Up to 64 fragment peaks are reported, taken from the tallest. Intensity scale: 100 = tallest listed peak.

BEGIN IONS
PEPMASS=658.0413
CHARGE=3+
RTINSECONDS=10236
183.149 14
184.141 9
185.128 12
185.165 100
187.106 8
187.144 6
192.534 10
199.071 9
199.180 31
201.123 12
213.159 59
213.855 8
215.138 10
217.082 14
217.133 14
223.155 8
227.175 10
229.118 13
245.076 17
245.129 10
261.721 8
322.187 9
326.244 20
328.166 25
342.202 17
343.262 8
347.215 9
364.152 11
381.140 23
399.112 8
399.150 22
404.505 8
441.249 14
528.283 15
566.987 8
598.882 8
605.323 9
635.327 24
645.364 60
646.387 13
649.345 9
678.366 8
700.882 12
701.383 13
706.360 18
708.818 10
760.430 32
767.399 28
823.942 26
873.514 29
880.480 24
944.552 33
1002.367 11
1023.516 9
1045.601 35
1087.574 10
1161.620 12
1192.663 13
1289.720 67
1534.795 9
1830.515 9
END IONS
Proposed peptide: LVLLDEPFTALNETLRK (secure, 99%)
Calculated monoisotopic mass: 1971.1041 Da
Precursor mass error: -1.0 ppm
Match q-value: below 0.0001
Protein: ABC transporter, ATP-binding protein (CT0668, Q8KEM0)
Position in protein: 151-167
Species: Chlorobaculum tepidum
Measured neutral mass: 1971.102 Da
Residues whose order the peaks leave open: L1-V2, D5-E6, E13-K17
Peaks accounted for: 646.39 = y5; 760.43 = y6 +N; 873.51 = y7 +L; 944.55 = y8 +A; 1045.60 = y9 +T; 1192.66 = y10 +F; 1289.72 = y11 +P; 645.36 = y11++; 767.40 = y13++ +DE; 823.94 = y14++ +L; 880.48 = y15++ +L; 213.16 = b2 +LV; 326.24 = b3 +L; 700.88 = y12-H2O++; 185.17 = a2; 185.13 = int AL; 187.14 = int TL-CO; 199.18 = int LL-CO; 201.12 = int LD-CO; 215.14 = int TL; 217.08 = int DE-CO; 217.13 = int PF-CO; 227.18 = int LL; 229.12 = int LD; 245.08 = int DE; 245.13 = int PF; 342.20 = int LLD; 701.38 = y12-H2O++ iso1

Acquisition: The sample was taken from Chlorobaculum tepidum TLS. Experimental condition: material: whole cell lysate; time: 40 hours post incubation. Digestion: trypsin. Tandem mass spectra were obtained by HCD.